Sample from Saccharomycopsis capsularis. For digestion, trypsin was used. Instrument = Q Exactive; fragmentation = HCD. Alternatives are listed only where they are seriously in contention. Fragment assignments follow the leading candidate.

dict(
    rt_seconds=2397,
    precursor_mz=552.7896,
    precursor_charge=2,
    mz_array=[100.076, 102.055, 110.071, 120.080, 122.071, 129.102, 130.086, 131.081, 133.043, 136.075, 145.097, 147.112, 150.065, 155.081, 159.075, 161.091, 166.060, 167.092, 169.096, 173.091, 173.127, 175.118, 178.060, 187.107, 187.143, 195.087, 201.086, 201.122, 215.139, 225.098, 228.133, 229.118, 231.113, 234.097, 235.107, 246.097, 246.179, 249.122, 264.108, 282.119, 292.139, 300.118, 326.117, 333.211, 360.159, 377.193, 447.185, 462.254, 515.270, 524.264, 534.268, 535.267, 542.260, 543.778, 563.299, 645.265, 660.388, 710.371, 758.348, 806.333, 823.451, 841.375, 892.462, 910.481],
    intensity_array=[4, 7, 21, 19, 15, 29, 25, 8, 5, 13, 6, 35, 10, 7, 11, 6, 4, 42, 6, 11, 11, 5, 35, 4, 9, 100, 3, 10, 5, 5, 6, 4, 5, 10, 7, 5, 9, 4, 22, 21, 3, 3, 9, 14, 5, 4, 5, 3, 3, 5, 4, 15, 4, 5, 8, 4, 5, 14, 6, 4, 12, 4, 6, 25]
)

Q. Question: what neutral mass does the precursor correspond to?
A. The m/z less the proton mass (1.00728), all multiplied by 2, is 1103.565 Da.

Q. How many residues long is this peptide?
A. It contains 10 residues.

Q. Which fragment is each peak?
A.
- 147.112: y1 +K
- 246.179: y2 +V
- 333.211: y3 +S
- 462.254: y4 +E
- 563.299: y5 +T
- 710.371: y6 +F
- 823.451: y7 +I
- 910.481: y8 +S
- 195.087: b2 +GH
- 282.119: b3 +S
- 542.260: b5 +IF
- 129.102: y1-H2O
- 130.086: y1-NH3
- 892.462: y8-H2O
- 515.270: y9-H2O^2+
- 264.108: b3-H2O
- 377.193: b4-H2O
- 524.264: b5-H2O
- 841.375: b8-H2O
- 167.092: a2
- 543.778: parent-H2O^2+
- 169.096: SV-H2O internal
- 173.127: SI-CO internal
- 187.107: SV internal
- 201.122: SI internal
- 225.098: HS internal
- 231.113: FT-H2O internal
- 249.122: FT internal
- 102.055: imm(E)
- 110.071: imm(H)
- 120.080: imm(F)

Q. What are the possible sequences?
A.
1) GHSIFTESVK | 0.99

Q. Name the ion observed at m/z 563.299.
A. The peak at m/z 563.299 is assigned to y5, which represents the last 5 residues (TESVK), charge 1+.

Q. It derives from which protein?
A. Chaperone ATPase (DASC09_038760, A0AAV5QPB2, Saccharomycopsis crataegensis), residues 117 to 126.

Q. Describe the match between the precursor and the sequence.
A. Since the calculated m/z is 552.7878, the error works out to +3.2 ppm.